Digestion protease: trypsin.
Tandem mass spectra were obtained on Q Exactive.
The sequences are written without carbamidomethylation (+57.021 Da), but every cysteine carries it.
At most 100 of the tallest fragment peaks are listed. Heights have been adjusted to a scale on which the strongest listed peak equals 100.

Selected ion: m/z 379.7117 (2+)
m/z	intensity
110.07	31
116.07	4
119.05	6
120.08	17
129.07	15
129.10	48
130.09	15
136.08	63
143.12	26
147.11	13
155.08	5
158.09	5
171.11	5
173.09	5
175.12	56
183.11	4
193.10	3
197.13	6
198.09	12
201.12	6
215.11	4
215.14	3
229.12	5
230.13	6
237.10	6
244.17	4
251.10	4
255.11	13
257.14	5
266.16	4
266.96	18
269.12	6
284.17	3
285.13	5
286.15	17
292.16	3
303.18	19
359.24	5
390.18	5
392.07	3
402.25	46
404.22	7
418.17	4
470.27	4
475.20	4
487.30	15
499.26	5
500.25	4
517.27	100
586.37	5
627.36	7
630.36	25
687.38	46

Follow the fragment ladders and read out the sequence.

For precursor m/z 379.7117 and charge 2+: neutral mass 757.409 Da.

y ions in order from the C-terminus, measured from water plus a proton (19.018):
y1 175.12: +156.10 = R
y2 303.18: +128.06 = Q
y3 402.25: +99.07 = V
y4 517.27: +115.02 = D
y5 630.36: +113.09 = L/I
y6 687.38: +57.02 = G
Intact peptide (MH+) less the final y ion: 71.04 = A

The spectrum matches AGLDVQR, whose calculated mass is 757.408 Da. The masses do not tell L from I, so that choice is not read from the ladders.

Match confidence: firm
Matched peaks:
b2	129.07
internal GL-CO	143.12
y1-NH3	158.09
internal GL	171.11
y1	175.12
internal LD-CO	201.12
internal LD	229.12
y2	303.18
y3	402.25
y4-H2O	499.26
y4-NH3	500.25
y4	517.27
y5	630.36
y6	687.38